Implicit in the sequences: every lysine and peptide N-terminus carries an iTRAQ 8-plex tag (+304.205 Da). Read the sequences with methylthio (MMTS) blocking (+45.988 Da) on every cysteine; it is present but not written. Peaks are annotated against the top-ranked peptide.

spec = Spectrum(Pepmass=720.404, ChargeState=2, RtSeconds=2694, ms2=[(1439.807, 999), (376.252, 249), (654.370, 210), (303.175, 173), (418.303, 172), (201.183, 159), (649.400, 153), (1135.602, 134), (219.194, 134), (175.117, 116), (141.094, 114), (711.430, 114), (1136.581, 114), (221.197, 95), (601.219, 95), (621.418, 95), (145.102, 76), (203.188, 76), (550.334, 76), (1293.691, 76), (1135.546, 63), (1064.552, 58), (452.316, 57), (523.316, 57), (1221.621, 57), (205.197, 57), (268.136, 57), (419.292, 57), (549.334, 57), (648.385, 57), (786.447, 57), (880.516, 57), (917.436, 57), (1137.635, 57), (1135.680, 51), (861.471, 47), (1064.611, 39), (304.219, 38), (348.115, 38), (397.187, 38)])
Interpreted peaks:
- 175.117: y1+
- 303.175: y2+
- 786.447: y6+
- 1064.552: y8+
- 376.252: b1+
- 523.316: b2+
- 654.370: b3+
- 880.516: b5+
- 1137.635: b7+
Possible peptides:
1. AFMIIQEQR	near certain, 99%
Modified residues: only the fixed ones
Calculated mass: 1438.7909 Da
Intensity explained: 23%
Protein's organism: Homo sapiens
Residues whose order the peaks leave open: Q6-E7

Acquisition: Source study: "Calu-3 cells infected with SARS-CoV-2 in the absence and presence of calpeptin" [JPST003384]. Sample species: Homo sapiens. Experimental condition: strain: Calu-3; material: cells. The protein sample was treated with trypsin for digestion. Instrument | TripleTOF 5600.